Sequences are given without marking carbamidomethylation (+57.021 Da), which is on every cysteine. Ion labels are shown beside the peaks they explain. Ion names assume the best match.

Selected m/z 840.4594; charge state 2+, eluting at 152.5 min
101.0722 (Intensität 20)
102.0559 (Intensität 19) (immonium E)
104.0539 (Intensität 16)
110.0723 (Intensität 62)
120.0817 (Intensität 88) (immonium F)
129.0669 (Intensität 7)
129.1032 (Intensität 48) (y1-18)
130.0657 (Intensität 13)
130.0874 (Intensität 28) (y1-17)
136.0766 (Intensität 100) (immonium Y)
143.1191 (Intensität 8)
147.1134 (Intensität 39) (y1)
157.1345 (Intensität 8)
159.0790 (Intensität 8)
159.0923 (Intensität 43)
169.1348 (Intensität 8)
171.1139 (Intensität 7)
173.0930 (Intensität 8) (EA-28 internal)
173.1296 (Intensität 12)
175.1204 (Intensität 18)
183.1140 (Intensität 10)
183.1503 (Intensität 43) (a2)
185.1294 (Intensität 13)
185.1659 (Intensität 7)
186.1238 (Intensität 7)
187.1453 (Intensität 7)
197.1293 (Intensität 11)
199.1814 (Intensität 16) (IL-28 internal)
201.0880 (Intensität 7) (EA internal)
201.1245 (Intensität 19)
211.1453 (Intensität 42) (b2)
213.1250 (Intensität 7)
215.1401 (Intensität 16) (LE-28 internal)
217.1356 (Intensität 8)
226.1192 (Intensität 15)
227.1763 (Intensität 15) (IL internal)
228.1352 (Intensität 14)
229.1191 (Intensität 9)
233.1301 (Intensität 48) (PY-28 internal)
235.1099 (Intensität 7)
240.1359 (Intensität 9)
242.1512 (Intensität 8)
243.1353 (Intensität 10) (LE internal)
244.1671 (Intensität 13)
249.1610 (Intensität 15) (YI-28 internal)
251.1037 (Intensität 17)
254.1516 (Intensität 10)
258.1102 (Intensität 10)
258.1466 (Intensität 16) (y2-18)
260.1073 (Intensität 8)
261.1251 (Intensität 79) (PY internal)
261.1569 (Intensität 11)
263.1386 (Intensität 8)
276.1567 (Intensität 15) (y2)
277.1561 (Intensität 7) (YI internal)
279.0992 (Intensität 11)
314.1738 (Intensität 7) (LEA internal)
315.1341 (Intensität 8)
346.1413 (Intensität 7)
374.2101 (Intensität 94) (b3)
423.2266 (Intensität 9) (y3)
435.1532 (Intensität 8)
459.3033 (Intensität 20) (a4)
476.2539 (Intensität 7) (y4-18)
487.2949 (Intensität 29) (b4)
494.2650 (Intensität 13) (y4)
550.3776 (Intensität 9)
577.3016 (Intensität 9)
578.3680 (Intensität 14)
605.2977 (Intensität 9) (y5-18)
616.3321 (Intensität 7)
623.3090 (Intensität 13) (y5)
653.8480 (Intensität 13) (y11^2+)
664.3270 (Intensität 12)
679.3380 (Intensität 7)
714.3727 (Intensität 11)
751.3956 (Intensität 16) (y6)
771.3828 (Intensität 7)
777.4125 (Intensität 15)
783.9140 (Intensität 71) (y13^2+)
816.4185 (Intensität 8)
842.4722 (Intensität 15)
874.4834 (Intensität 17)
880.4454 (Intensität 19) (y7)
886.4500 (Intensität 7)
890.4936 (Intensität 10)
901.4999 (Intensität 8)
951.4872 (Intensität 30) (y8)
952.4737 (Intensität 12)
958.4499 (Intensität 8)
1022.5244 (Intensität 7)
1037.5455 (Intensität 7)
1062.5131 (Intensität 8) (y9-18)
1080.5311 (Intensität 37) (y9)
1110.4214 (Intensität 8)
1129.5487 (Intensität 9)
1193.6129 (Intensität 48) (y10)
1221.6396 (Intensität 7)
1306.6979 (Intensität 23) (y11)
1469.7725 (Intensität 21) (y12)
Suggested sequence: IPYILEAEKEAFEK (prob. 0.90)
Modified residues: none | Precursor error: +13.4 ppm | Backbone bonds with an ion: 13 of 13 | Source protein: Cytochrome b-c1 complex subunit 7, mitochondrial (QCR7, Q5ABS1) | Location: 104-117 | Peptide ends: one end was not made by the enzyme | Residues whose order the peaks leave open: none

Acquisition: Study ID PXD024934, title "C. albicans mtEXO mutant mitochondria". Material from Candida albicans was analysed. The sample: material: isolated mitochondria; extract: FASP trypsin digest. The digesting enzyme was trypsin. Measured on LTQ Orbitrap Elite (HCD).